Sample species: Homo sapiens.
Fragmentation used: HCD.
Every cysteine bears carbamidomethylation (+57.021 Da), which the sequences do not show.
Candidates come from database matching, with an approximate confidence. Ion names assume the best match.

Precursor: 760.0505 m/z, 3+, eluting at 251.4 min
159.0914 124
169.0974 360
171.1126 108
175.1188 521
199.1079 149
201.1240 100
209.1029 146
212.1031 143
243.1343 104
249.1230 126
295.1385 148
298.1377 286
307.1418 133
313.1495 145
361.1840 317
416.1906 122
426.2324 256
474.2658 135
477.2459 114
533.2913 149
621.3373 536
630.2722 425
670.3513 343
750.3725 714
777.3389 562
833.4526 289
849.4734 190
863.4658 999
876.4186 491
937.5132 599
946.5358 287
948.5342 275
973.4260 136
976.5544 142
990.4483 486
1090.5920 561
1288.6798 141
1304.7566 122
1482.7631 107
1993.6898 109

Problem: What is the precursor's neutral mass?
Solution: The neutral mass is 2277.130 Da, from (m/z − 1.00728) × 3.

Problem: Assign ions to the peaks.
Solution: 169.0974 b(2)-NH3 | 171.1126 int(PT-CO) | 175.1188 y(1) | 199.1079 int(PT) | 212.1031 int(NP) | 243.1343 int(LE) | 295.1385 int(NPT-H2O) | 313.1495 int(NPT) | 361.1840 y(3) | 426.2324 int(PTNL) | 474.2658 y(4) | 621.3373 y(5) | 630.2722 b(6) | 750.3725 y(6) | 777.3389 b(7) | 863.4658 y(7) | 876.4186 b(8) | 973.4260 b(9)-NH3 | 976.5544 y(8) | 990.4483 b(9) | 1090.5920 y(9) | 1288.6798 y(11)

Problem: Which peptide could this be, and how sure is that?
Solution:
  KGDDDVFVNPTNLLEFLADR (confidence 0.99)